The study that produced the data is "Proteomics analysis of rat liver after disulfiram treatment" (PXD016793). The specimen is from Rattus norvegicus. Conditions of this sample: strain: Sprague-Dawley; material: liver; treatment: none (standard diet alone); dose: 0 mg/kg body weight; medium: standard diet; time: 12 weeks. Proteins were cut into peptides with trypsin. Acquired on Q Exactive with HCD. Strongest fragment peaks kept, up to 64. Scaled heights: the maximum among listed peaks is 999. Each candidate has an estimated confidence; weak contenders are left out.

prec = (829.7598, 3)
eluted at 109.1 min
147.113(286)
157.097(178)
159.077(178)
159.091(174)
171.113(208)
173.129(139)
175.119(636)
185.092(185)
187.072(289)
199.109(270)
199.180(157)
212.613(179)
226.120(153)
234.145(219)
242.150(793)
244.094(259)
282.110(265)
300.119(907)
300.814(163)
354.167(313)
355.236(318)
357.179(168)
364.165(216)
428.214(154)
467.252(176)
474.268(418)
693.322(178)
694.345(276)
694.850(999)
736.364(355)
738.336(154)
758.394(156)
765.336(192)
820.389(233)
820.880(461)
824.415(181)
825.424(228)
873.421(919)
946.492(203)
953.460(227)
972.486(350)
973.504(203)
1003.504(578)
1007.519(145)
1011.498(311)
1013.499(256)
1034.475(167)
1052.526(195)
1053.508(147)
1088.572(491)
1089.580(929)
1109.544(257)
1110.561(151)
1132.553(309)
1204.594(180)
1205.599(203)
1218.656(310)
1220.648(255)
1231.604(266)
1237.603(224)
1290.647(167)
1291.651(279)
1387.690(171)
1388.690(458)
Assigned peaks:
  175.119 y1 +R
  474.268 y4 +GLE
  736.364 y6 +FD
  873.421 y7 +H
  972.486 y8 +V
  1109.544 y9 +H
  1237.603 y10 +Q
  825.424 y14^2
  946.492 y16^2 +NK
  354.167 b3 +(pyro)-QEI
  467.252 b4 +L
  953.460 b8
  1052.526 b9 +V
  758.394 b13^2
  428.214 y7-H2O^2
  357.179 LEN internal
Call: (pyro)-QEILENKDVVVQHVHFDGLER
Match probability: 0.99
Runners-up: none close
Formula: C110H171N31O35 | Theoretical neutral mass: 2486.2554 Da | Precursor error: +0.9 ppm | Matched intensity: 26% | Bonds covered: 13 of 20 | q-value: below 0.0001 | Protein match: Sorting and assembly machinery component 50 homolog (Samm50, Q6AXV4) | Species: Rattus norvegicus | Neutral mass: 2486.258 Da | Stretches of unproven order: Q1-I3, N6-K7, F16-D17, G18-E20